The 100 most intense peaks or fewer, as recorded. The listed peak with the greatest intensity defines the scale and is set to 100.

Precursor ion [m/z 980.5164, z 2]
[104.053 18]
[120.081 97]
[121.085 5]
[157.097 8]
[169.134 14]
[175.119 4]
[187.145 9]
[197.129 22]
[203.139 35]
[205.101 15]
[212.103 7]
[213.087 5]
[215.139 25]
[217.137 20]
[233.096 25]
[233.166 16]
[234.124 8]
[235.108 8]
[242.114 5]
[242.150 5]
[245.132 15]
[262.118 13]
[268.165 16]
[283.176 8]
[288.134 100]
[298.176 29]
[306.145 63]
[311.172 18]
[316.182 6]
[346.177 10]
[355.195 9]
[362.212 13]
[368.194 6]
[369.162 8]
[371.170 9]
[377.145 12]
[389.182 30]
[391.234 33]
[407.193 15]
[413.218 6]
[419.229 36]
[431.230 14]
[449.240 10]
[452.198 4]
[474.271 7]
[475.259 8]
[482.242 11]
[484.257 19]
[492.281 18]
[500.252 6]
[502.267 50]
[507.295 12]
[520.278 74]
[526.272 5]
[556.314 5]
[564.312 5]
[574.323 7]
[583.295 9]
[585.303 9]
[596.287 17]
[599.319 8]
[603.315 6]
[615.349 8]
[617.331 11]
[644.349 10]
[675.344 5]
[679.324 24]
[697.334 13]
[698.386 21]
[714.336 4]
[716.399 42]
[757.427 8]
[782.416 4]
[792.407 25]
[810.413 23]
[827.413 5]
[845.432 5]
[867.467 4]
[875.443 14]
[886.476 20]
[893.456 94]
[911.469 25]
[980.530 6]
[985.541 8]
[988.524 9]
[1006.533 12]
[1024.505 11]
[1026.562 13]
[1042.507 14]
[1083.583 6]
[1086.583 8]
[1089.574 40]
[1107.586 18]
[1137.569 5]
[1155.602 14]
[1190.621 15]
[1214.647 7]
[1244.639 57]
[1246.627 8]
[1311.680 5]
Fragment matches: y2 at 203.139 | y13 at 1244.639 | b3 at 306.145 | b4 at 419.229 | b5 at 520.278 | b6 at 617.331 | b7 at 716.399 | b11 at 1026.562 | b12 at 1083.583 | b14 at 1311.680 | b3-H2O at 288.134 | b5-H2O at 502.267 | b6-H2O at 599.319 | b7-H2O at 698.386 | a4 at 391.234 | a5 at 492.281 | int. PGG at 212.103 | int. TPV at 298.176 | int. VPGG at 311.172 | int. MTI at 346.177 | int. PGGVG at 368.194 | int. SFIT at 449.240 | int. PVPGGV at 507.295 | imm(M) at 104.053 | imm(F) at 120.081 | imm(F) 13C at 121.085
Best candidate: ASFITPVPGGVGPMTITMLA
How sure: good
PTMs: none
Elemental formula: C89H146N20O25S2
Calculated monoisotopic mass: 1959.0209 Da
Precursor error: -1.4 ppm
Explained intensity: 45%
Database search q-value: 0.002
Taxon: Bacillus subtilis
Observed mass: 1959.018 Da
Cleavage: one end was not made by the enzyme

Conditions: The biological material was derived from Bacillus subtilis subsp. subtilis str. 168. Conditions of this sample: strain: 168. Proteins were digested with trypsin. The data come from Q Exactive.